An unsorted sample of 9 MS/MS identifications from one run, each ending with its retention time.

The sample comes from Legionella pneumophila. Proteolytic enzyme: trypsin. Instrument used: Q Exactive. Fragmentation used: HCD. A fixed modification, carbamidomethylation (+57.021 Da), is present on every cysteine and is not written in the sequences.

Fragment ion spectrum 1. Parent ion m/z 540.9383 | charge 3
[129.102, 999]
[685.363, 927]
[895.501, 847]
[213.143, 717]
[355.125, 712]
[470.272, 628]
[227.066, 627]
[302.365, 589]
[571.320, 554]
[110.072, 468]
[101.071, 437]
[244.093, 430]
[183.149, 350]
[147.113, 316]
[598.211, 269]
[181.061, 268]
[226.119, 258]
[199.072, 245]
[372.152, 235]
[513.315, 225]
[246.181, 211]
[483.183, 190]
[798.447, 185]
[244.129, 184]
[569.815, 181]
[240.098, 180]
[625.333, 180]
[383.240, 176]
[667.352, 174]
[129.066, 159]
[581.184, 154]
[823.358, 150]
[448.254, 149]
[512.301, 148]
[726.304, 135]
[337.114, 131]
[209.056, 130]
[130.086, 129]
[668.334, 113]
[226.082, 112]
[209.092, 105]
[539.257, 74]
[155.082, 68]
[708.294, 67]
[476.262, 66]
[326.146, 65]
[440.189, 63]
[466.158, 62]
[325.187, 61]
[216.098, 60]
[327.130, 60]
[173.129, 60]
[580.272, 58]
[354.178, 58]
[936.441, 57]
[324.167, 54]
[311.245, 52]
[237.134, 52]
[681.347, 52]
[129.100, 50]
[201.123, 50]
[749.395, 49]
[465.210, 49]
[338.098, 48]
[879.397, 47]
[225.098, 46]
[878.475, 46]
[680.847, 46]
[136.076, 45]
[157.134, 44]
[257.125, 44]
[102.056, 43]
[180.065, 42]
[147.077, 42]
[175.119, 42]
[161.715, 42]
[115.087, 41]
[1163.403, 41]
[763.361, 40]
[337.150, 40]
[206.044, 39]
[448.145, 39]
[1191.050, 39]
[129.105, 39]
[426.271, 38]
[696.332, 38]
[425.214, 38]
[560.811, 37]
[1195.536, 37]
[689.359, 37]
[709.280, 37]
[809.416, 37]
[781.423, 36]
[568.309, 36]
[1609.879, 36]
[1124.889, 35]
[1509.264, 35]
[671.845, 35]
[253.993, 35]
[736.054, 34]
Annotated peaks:
m/z 147.113: y1 +K
m/z 246.181: y2 +V
m/z 383.240: y3 +H
m/z 470.272: y4 +S
m/z 571.320: y5 +T
m/z 685.363: y6 +N
m/z 798.447: y7 +I
m/z 895.501: y8 +P
m/z 448.254: y8++
m/z 512.301: y9++ +K
m/z 569.815: y10++ +D
m/z 227.066: b2 +(pyro)-QD
m/z 355.125: b3 +Q
m/z 483.183: b4 +Q
m/z 598.211: b5 +D
m/z 726.304: b6 +K
m/z 823.358: b7 +P
m/z 936.441: b8 +I
m/z 129.102: y1-H2O
m/z 130.086: y1-NH3
m/z 667.352: y6-H2O
m/z 668.334: y6-NH3
m/z 781.423: y7-NH3
m/z 878.475: y8-NH3
m/z 560.811: y10-H2O++
m/z 625.333: y11-NH3++
m/z 689.359: y12-NH3++
m/z 209.056: b2-H2O
m/z 337.114: b3-H2O
m/z 338.098: b3-NH3
m/z 466.158: b4-NH3
m/z 581.184: b5-NH3
m/z 708.294: b6-H2O
m/z 709.280: b6-NH3
m/z 199.072: a2
m/z 327.130: a3
m/z 216.098: internal NT
m/z 225.098: internal SH
m/z 237.134: internal HV
m/z 244.093: internal DQ
m/z 244.129: internal DK
m/z 257.125: internal QQ
m/z 324.167: internal SHV
m/z 325.187: internal PIN
m/z 326.146: internal TSH
m/z 372.152: internal DQQ
m/z 425.214: internal TSHV
m/z 440.189: internal NTSH
m/z 101.071: Q immonium
m/z 110.072: H immonium
Best candidate: (pyro)-QDQQDKPINTSHVK (prob. 99%)
Recorded at 10.6 min

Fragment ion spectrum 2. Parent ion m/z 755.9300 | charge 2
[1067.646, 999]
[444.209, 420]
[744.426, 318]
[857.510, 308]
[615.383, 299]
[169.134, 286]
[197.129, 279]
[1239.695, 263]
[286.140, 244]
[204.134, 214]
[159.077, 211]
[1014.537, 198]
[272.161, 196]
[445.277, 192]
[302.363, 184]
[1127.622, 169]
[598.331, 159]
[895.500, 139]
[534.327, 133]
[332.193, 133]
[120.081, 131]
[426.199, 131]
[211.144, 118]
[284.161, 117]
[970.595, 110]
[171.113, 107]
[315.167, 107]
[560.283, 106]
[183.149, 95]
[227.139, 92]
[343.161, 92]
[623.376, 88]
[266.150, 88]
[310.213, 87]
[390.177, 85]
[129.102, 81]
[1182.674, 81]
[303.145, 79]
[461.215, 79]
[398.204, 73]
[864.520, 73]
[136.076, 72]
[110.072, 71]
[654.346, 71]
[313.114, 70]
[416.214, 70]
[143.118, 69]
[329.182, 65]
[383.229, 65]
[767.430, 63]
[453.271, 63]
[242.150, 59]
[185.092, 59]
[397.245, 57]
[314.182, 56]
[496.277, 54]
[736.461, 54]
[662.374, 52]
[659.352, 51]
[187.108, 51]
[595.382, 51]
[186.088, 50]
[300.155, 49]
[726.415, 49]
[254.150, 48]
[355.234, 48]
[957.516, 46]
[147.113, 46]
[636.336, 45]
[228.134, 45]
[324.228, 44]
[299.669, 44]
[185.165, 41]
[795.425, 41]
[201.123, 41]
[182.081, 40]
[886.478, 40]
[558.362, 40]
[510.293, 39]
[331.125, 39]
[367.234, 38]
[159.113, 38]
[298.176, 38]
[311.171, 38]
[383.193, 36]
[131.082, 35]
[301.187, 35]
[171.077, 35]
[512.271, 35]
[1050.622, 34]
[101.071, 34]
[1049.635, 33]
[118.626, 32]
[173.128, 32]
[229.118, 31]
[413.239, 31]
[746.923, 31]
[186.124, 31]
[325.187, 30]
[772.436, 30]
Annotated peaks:
m/z 147.113: y1 +K
m/z 204.134: y2 +G
m/z 332.193: y3 +Q
m/z 445.277: y4 +L
m/z 558.362: y5 +L
m/z 615.383: y6 +G
m/z 744.426: y7 +E
m/z 857.510: y8 +L
m/z 970.595: y9 +L
m/z 1067.646: y10 +P
m/z 534.327: y10++
m/z 1182.674: y11 +D
m/z 1239.695: y12 +G
m/z 159.077: b2 +TG
m/z 272.161: b3 +L
m/z 329.182: b4 +G
m/z 444.209: b5 +D
m/z 654.346: b7 +PL
m/z 767.430: b8 +L
m/z 129.102: y1-H2O
m/z 186.124: y2-H2O
m/z 187.108: y2-NH3
m/z 314.182: y3-H2O
m/z 315.167: y3-NH3
m/z 726.415: y7-H2O
m/z 1049.635: y10-H2O
m/z 1050.622: y10-NH3
m/z 254.150: b3-H2O
m/z 311.171: b4-H2O
m/z 426.199: b5-H2O
m/z 636.336: b7-H2O
m/z 131.082: a2
m/z 301.187: a4
m/z 416.214: a5
m/z 746.923: prec-H2O++
m/z 143.118: internal GL-CO
m/z 171.113: internal GL
m/z 183.149: internal PL-CO
m/z 186.088: internal QG
m/z 211.144: internal PL
m/z 228.134: internal GLG
m/z 242.150: internal LQ
m/z 286.140: internal LGD
m/z 300.155: internal LEG
m/z 324.228: internal PLL
m/z 343.161: internal GLGD
m/z 355.234: internal LLQ
m/z 383.193: internal LGDP
m/z 413.239: internal LLEG
m/z 453.271: internal PLLE
m/z 510.293: internal PLLEG
m/z 623.376: internal PLLEGL
m/z 101.071: Q immonium
Best candidate: TGLGDPLLEGLLQGK (prob. 99%)
Recorded at 49.8 min

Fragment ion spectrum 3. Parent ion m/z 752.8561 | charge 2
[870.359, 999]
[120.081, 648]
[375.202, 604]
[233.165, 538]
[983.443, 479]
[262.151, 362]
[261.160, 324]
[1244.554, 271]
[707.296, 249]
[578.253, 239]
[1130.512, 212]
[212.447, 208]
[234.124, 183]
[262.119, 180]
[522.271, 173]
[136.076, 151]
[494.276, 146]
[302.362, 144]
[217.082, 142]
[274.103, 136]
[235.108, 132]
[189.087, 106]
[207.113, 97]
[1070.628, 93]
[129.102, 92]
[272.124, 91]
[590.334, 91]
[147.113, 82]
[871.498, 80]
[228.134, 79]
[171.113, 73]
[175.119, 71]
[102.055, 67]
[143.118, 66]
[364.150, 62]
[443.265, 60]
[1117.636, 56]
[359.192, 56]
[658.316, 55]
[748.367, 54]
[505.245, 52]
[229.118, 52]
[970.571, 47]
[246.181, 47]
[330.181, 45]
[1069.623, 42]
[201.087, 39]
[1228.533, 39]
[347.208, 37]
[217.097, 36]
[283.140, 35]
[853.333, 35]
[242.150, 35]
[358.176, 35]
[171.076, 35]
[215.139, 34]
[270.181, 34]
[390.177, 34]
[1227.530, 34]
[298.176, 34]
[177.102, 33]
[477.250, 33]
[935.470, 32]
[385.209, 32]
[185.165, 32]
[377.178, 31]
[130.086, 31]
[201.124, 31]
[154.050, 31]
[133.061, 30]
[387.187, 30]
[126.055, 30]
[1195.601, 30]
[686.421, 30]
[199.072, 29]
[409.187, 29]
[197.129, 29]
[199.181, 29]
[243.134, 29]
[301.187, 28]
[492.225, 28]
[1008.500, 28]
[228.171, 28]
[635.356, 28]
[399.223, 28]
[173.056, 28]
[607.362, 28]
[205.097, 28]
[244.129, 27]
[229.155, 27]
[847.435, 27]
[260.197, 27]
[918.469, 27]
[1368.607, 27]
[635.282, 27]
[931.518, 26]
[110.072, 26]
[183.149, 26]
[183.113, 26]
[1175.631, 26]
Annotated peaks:
m/z 175.119: y1 +R
m/z 262.151: y2 +S
m/z 377.178: y3 +D
m/z 578.253: y5 +SN
m/z 707.296: y6 +E
m/z 870.359: y7 +Y
m/z 983.443: y8 +I
m/z 492.225: y8++
m/z 1130.512: y9 +F
m/z 1244.554: y10 +N
m/z 261.160: b2 +FL
m/z 375.202: b3 +N
m/z 522.271: b4 +F
m/z 635.356: b5 +I
m/z 853.333: y7-NH3
m/z 1227.530: y10-NH3
m/z 358.176: b3-NH3
m/z 505.245: b4-NH3
m/z 233.165: a2
m/z 347.208: a3
m/z 494.276: a4
m/z 607.362: a5
m/z 189.087: internal ES-CO
m/z 199.072: internal ES-H2O
m/z 217.082: internal ES
m/z 228.134: internal LN
m/z 234.124: internal NF-CO
m/z 262.119: internal NF
m/z 102.055: E immonium
m/z 120.081: F immonium
m/z 136.076: Y immonium
m/z 1228.533: y10-NH3 isotope
Best candidate: FLNFIYESNDSR (prob. 99%)
Recorded at 39.6 min

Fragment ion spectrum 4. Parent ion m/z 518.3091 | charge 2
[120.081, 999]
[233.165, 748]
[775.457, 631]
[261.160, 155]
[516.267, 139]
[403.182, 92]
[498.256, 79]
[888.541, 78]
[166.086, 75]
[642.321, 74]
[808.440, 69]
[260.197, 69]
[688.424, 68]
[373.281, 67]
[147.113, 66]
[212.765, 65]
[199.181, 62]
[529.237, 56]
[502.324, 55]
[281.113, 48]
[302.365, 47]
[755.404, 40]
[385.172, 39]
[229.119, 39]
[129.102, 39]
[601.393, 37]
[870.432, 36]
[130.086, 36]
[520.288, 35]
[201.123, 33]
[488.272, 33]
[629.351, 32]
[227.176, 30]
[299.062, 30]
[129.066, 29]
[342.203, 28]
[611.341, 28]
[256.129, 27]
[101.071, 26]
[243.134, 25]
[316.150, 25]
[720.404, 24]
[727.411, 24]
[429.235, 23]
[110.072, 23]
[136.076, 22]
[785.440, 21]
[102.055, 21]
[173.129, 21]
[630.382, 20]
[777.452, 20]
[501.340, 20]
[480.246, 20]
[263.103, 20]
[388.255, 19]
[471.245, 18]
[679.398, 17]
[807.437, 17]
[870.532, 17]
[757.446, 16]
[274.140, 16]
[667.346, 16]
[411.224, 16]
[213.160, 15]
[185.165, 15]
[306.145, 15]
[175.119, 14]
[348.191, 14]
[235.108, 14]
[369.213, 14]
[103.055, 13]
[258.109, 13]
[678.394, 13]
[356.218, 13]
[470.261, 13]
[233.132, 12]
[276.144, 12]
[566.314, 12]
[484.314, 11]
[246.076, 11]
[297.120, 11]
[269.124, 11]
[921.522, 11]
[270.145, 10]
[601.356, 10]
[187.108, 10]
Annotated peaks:
m/z 147.113: y1 +K
m/z 260.197: y2 +I
m/z 373.281: y3 +L
m/z 502.324: y4 +E
m/z 601.393: y5 +V
m/z 688.424: y6 +S
m/z 775.457: y7 +S
m/z 888.541: y8 +L
m/z 261.160: b2 +FL
m/z 348.191: b3 +S
m/z 129.102: y1-H2O
m/z 130.086: y1-NH3
m/z 484.314: y4-H2O
m/z 757.446: y7-H2O
m/z 870.532: y8-H2O
m/z 233.165: a2
m/z 173.129: internal LS-CO
m/z 187.108: internal SV
m/z 199.181: internal LI-CO
m/z 201.123: internal LS
m/z 227.176: internal LI
m/z 229.119: internal VE
m/z 243.134: internal EL
m/z 256.129: internal SSV-H2O
m/z 274.140: internal SSV
m/z 316.150: internal SVE
m/z 342.203: internal VEL
m/z 356.218: internal ELI
m/z 403.182: internal SSVE
m/z 429.235: internal SVEL
m/z 102.055: E immonium
m/z 120.081: F immonium
Best candidate: FLSSVELIK (prob. 99%)
Recorded at 34.4 min

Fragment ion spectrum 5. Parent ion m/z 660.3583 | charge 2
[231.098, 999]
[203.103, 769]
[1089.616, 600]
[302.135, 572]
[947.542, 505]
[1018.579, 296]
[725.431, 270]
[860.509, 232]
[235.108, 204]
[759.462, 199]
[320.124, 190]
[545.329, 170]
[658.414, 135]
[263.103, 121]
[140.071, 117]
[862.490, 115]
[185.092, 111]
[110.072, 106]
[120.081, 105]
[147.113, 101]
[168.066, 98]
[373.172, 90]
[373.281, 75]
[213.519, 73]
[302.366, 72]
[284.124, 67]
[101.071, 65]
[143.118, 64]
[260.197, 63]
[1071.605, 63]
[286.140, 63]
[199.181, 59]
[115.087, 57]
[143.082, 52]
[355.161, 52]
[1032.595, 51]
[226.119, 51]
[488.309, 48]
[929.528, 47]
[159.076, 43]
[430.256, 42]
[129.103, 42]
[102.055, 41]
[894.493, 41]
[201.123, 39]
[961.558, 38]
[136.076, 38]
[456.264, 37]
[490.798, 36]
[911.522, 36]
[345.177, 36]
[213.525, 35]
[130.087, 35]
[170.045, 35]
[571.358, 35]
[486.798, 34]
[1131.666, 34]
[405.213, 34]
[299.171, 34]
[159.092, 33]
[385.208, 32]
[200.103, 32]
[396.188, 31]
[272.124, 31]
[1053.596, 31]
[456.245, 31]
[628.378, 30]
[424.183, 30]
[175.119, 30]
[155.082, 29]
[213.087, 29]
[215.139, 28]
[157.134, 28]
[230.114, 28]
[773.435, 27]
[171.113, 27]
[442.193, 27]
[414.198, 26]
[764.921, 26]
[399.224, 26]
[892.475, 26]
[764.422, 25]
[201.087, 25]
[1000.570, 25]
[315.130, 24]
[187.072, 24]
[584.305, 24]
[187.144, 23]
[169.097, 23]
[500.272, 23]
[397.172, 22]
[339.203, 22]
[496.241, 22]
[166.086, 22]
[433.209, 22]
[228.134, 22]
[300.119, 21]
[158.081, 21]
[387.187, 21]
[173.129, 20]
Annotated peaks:
m/z 147.113: y1 +K
m/z 260.197: y2 +L
m/z 373.281: y3 +L
m/z 488.309: y4 +D
m/z 545.329: y5 +G
m/z 658.414: y6 +L
m/z 759.462: y7 +T
m/z 860.509: y8 +T
m/z 947.542: y9 +S
m/z 1018.579: y10 +A
m/z 1089.616: y11 +A
m/z 231.098: b2 +TE
m/z 302.135: b3 +A
m/z 373.172: b4 +A
m/z 129.103: y1-H2O
m/z 130.087: y1-NH3
m/z 929.528: y9-H2O
m/z 1000.570: y10-H2O
m/z 1071.605: y11-H2O
m/z 213.087: b2-H2O
m/z 284.124: b3-H2O
m/z 355.161: b4-H2O
m/z 442.193: b5-H2O
m/z 203.103: a2
m/z 345.177: a4
m/z 115.087: internal AA-CO
m/z 143.082: internal AA
m/z 143.118: internal LG-CO
m/z 159.076: internal AS
m/z 171.113: internal LG
m/z 187.144: internal TL-CO
m/z 201.087: internal EA
m/z 215.139: internal TL
m/z 230.114: internal AAS
m/z 272.124: internal EAA
m/z 286.140: internal LGD
m/z 387.187: internal TLGD
m/z 399.224: internal LGDL
m/z 102.055: E immonium
Best candidate: TEAASTTLGDLLK (prob. 99%)
Recorded at 36.3 min

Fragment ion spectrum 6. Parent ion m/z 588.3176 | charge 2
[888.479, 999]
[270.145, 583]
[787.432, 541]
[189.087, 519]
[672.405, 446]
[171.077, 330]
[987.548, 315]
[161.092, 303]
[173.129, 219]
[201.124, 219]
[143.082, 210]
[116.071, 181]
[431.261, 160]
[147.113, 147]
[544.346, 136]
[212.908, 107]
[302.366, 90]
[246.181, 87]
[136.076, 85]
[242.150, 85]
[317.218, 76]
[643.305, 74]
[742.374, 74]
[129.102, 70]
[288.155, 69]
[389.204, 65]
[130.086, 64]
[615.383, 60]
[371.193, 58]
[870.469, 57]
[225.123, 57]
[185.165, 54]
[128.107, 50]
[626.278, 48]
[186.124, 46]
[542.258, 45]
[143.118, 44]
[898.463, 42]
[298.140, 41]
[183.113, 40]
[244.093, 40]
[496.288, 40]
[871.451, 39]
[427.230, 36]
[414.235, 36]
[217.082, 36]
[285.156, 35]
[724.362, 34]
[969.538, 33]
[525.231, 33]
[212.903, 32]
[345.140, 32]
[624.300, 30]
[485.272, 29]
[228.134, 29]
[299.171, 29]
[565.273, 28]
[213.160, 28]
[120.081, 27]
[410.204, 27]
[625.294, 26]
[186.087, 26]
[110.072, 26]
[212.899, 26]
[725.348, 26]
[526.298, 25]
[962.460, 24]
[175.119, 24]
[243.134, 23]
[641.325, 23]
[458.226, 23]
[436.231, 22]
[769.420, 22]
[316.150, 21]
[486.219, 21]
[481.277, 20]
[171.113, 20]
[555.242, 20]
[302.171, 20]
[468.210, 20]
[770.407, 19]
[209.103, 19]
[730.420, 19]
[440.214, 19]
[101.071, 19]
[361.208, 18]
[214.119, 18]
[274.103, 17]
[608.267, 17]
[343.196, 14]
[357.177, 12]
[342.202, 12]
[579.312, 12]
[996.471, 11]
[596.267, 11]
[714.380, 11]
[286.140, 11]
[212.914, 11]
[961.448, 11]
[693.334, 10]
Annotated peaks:
m/z 147.113: y1 +K
m/z 246.181: y2 +V
m/z 317.218: y3 +A
m/z 431.261: y4 +N
m/z 544.346: y5 +L
m/z 615.383: y6 +A
m/z 672.405: y7 +G
m/z 787.432: y8 +D
m/z 888.479: y9 +T
m/z 987.548: y10 +V
m/z 189.087: b2 +ST
m/z 288.155: b3 +V
m/z 389.204: b4 +T
m/z 129.102: y1-H2O
m/z 130.086: y1-NH3
m/z 414.235: y4-NH3
m/z 769.420: y8-H2O
m/z 770.407: y8-NH3
m/z 870.469: y9-H2O
m/z 871.451: y9-NH3
m/z 436.231: y9-NH3++
m/z 969.538: y10-H2O
m/z 485.272: y10-H2O++
m/z 171.077: b2-H2O
m/z 270.145: b3-H2O
m/z 371.193: b4-H2O
m/z 486.219: b5-H2O
m/z 161.092: a2
m/z 361.208: a4
m/z 579.312: prec-H2O++
m/z 143.118: internal AV-CO
m/z 171.113: internal AV
m/z 173.129: internal TV-CO
m/z 183.113: internal TV-H2O
m/z 186.087: internal NA
m/z 201.124: internal TV
m/z 217.082: internal TD
m/z 228.134: internal LN
m/z 242.150: internal GAL
m/z 244.093: internal DGA
m/z 274.103: internal TDG
m/z 285.156: internal NAV
m/z 298.140: internal VTD-H2O
m/z 299.171: internal ALN
m/z 302.171: internal TVT
m/z 316.150: internal VTD
m/z 345.140: internal TDGA
m/z 357.177: internal DGAL
Best candidate: STVTDGALNAVK (prob. 99%)
Recorded at 20.7 min

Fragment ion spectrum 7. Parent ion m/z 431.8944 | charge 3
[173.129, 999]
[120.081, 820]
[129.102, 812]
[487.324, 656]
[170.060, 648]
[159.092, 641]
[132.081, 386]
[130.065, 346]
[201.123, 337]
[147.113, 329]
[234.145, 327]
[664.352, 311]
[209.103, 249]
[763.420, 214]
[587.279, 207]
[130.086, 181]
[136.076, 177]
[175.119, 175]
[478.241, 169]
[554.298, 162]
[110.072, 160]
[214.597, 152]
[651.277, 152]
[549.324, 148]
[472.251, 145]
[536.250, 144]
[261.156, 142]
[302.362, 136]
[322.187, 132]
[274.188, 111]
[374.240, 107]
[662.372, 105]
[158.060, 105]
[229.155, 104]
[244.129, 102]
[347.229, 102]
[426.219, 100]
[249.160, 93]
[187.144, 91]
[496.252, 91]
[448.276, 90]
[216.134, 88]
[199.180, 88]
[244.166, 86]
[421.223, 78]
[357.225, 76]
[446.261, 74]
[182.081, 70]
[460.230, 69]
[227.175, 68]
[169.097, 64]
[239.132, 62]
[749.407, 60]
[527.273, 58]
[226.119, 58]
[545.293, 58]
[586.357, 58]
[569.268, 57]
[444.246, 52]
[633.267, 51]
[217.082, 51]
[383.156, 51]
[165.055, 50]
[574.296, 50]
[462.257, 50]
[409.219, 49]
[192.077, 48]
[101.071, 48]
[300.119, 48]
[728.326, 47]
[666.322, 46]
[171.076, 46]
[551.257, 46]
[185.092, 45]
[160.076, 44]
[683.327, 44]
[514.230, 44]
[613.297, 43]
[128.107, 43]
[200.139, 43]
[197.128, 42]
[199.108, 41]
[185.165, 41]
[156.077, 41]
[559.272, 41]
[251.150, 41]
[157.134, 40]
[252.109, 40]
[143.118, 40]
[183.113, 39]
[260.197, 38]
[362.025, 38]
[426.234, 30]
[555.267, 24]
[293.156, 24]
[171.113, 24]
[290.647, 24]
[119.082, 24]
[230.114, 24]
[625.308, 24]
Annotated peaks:
m/z 147.113: y1 +K
m/z 234.145: y2 +S
m/z 347.229: y3 +I
m/z 448.276: y4 +T
m/z 549.324: y5 +T
m/z 664.352: y6 +D
m/z 763.420: y7 +V
m/z 446.261: y8++ +K
m/z 554.298: y10++ +TD
m/z 129.102: y1-H2O
m/z 130.086: y1-NH3
m/z 216.134: y2-H2O
m/z 545.293: y10-H2O++
m/z 514.230: b4-NH3
m/z 613.297: b5-NH3
m/z 728.326: b6-NH3
m/z 426.219: prec-NH3+++
m/z 444.246: internal TDKV
m/z 159.092: W immonium
Best candidate: WTDKVDTTISK (prob. 99%)
Recorded at 18.2 min

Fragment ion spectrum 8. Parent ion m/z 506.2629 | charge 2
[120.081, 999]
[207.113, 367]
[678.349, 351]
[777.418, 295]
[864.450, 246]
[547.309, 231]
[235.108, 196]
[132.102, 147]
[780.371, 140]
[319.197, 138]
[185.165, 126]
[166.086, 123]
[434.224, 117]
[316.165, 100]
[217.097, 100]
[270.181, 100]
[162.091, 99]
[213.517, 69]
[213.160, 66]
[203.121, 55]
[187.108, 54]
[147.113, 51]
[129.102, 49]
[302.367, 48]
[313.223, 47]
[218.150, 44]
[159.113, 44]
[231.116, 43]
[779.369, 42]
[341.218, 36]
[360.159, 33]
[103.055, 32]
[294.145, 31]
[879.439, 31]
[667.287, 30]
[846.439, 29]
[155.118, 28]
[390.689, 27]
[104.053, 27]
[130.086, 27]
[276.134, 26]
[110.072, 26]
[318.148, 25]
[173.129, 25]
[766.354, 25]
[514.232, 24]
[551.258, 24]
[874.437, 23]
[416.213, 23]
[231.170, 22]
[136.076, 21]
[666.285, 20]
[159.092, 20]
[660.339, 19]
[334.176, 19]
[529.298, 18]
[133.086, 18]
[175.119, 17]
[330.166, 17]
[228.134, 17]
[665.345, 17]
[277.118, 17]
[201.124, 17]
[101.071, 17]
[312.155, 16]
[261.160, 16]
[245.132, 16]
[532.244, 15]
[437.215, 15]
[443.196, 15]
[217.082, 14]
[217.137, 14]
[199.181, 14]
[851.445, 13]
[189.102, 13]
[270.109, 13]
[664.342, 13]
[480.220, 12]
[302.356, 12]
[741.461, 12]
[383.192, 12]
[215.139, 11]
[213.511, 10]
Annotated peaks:
m/z 147.113: y1 +K
m/z 218.150: y2 +A
m/z 319.197: y3 +T
m/z 434.224: y4 +D
m/z 547.309: y5 +L
m/z 678.349: y6 +M
m/z 777.418: y7 +V
m/z 864.450: y8 +S
m/z 235.108: b2 +FS
m/z 334.176: b3 +V
m/z 129.102: y1-H2O
m/z 130.086: y1-NH3
m/z 201.124: y2-NH3
m/z 416.213: y4-H2O
m/z 529.298: y5-H2O
m/z 660.339: y6-H2O
m/z 846.439: y8-H2O
m/z 217.097: b2-H2O
m/z 316.165: b3-H2O
m/z 207.113: a2
m/z 159.113: internal SV-CO
m/z 187.108: internal SV
m/z 203.121: internal VM-CO
m/z 217.082: internal DT
m/z 217.137: internal ML-CO
m/z 231.116: internal VM
m/z 245.132: internal ML
m/z 312.155: internal LDT-H2O
m/z 318.148: internal SVM
m/z 330.166: internal LDT
m/z 360.159: internal MLD
m/z 104.053: M immonium
m/z 120.081: F immonium
Best candidate: FSVMLDTAK (prob. 99%)
Recorded at 29.4 min

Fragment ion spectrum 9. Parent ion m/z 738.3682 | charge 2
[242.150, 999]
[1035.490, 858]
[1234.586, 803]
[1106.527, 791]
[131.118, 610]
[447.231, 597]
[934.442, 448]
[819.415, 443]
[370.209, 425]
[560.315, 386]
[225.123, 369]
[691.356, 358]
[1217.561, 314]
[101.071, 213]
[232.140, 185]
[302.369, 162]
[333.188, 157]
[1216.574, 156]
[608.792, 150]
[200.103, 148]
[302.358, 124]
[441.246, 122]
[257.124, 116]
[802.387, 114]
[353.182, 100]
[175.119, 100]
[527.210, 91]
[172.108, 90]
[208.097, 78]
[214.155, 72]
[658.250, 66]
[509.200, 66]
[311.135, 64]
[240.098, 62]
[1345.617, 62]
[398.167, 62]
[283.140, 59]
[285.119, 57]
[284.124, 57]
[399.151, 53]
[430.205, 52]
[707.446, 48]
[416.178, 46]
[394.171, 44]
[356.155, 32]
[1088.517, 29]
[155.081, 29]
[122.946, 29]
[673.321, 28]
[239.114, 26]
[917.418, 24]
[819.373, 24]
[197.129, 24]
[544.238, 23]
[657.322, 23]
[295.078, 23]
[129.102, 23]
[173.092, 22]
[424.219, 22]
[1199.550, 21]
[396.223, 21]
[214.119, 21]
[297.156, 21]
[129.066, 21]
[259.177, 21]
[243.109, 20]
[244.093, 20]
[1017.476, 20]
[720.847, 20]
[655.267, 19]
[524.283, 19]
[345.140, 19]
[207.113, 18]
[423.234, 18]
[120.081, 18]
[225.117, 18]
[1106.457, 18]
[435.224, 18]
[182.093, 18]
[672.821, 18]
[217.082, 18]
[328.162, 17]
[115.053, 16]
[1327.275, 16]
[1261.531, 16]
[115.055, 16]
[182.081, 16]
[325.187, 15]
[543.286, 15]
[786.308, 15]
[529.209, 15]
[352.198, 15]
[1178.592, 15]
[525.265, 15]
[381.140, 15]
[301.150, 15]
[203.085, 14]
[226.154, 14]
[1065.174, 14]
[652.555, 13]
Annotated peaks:
m/z 175.119: y1 +R
m/z 232.140: y2 +G
m/z 333.188: y3 +T
m/z 447.231: y4 +N
m/z 560.315: y5 +I
m/z 691.356: y6 +M
m/z 819.415: y7 +Q
m/z 934.442: y8 +D
m/z 1035.490: y9 +T
m/z 1106.527: y10 +A
m/z 1234.586: y11 +Q
m/z 242.150: b2 +LQ
m/z 370.209: b3 +Q
m/z 441.246: b4 +A
m/z 657.322: b6 +TD
m/z 430.205: y4-NH3
m/z 543.286: y5-NH3
m/z 802.387: y7-NH3
m/z 917.418: y8-NH3
m/z 1017.476: y9-H2O
m/z 1088.517: y10-H2O
m/z 1216.574: y11-H2O
m/z 1217.561: y11-NH3
m/z 608.792: y11-H2O++
m/z 1345.617: y12-NH3
m/z 672.821: y12-H2O++
m/z 225.123: b2-NH3
m/z 352.198: b3-H2O
m/z 353.182: b3-NH3
m/z 423.234: b4-H2O
m/z 424.219: b4-NH3
m/z 524.283: b5-H2O
m/z 525.265: b5-NH3
m/z 214.155: a2
m/z 155.081: internal AT-H2O
m/z 172.108: internal QA-CO
m/z 173.092: internal AT
m/z 200.103: internal QA
m/z 217.082: internal TD
m/z 244.093: internal DQ
m/z 257.124: internal QQ
m/z 283.140: internal QAT-H2O
m/z 301.150: internal QAT
m/z 328.162: internal QQA
m/z 345.140: internal TDQ
m/z 416.178: internal QATD
m/z 101.071: Q immonium
m/z 673.321: y12-H2O++ isotope
Best candidate: LQQATDQMINTGR (prob. 99%)
Recorded at 18.4 min